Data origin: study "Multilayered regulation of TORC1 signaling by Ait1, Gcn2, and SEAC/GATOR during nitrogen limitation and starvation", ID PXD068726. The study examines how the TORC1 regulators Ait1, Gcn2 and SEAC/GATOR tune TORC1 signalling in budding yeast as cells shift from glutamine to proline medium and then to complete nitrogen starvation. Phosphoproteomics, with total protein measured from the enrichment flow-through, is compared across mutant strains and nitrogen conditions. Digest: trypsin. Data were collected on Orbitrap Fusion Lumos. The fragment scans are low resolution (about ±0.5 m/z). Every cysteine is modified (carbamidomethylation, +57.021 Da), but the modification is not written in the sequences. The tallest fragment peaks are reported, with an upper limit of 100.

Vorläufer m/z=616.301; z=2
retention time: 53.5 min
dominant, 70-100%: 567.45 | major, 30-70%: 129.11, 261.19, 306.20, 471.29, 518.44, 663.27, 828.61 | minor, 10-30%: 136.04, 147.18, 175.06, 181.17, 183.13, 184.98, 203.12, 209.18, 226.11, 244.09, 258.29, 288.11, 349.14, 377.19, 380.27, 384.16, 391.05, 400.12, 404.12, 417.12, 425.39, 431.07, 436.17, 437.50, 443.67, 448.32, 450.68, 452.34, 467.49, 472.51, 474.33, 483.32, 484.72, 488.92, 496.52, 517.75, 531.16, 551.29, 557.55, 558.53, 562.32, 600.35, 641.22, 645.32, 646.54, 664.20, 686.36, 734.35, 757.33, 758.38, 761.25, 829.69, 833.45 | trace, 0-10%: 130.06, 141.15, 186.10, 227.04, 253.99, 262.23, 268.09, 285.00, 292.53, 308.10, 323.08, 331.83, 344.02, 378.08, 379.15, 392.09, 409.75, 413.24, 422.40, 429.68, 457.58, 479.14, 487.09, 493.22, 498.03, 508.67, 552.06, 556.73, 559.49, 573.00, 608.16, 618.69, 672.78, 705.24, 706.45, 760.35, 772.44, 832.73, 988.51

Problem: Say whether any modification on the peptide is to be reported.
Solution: Yes. To report: phosphorylation on S1.

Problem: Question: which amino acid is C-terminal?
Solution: Residue: lysine (K).

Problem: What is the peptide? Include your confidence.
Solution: S[+79.9663]VHAATNPINK, 99%

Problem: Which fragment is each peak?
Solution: [(147.18, "y1"), (261.19, "y2"), (471.29, "y4"), (686.36, "y6"), (828.61, "y8"), (483.32, "y9^2+"), (404.12, "b3"), (761.25, "b7"), (129.11, "y1-H2O"), (306.20, "b3-H3PO4"), (377.19, "b4-H3PO4"), (448.32, "b5-H3PO4"), (663.27, "b7-H3PO4"), (760.35, "b8-H3PO4"), (567.45, "precursor-H3PO4^2+"), (664.20, "b7-H3PO4 13C"), (829.69, "y8 13C")]